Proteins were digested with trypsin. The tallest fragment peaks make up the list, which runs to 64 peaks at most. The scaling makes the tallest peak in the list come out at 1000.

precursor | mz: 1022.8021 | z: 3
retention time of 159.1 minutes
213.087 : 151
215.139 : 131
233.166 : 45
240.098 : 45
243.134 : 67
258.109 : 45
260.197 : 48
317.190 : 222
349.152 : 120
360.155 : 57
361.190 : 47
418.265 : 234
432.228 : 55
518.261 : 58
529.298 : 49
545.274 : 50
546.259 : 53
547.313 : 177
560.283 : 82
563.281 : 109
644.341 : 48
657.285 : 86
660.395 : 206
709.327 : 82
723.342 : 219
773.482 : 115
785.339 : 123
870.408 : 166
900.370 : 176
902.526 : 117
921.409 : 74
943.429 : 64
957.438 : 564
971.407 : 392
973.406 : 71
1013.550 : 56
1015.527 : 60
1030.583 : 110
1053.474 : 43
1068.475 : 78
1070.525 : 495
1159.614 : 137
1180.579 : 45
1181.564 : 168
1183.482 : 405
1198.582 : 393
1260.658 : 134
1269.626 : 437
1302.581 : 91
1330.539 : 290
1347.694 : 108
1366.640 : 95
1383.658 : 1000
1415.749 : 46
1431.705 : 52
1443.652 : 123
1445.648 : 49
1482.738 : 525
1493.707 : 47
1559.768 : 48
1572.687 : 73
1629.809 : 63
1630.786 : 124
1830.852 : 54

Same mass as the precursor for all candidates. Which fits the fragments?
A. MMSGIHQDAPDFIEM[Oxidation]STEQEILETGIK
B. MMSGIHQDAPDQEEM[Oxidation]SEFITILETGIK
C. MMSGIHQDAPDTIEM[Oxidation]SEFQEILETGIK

The answer is A. Matched b and y ions: 19 for A, 11 for B and 13 for C.

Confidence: 90%
Fragment annotation: b11 1183.482, b9 971.407, b12 1330.539, y4 418.265, y6 660.395, y5 547.313, b8 900.370, y10 1159.614, y11 1260.658, b7 785.339, b13 1443.652, y8 902.526, y7 773.482, y9 1030.583, y12 1347.694, b6 657.285, b10 1068.475, b14 1572.687, int. PDF 360.155, y9-NH3 1013.550, y5-H2O 529.298, y2 260.197
Likely also present: TLSNFVNAQLSFYQDAAR, 2+, precursor 1023.01. Ions: b2 215.139, b5 563.281, y6 723.342, y7 870.408, y8 957.438, y9 1070.525, y10 1198.582, y11 1269.626, y12 1383.658, y13 1482.738, y14 1629.809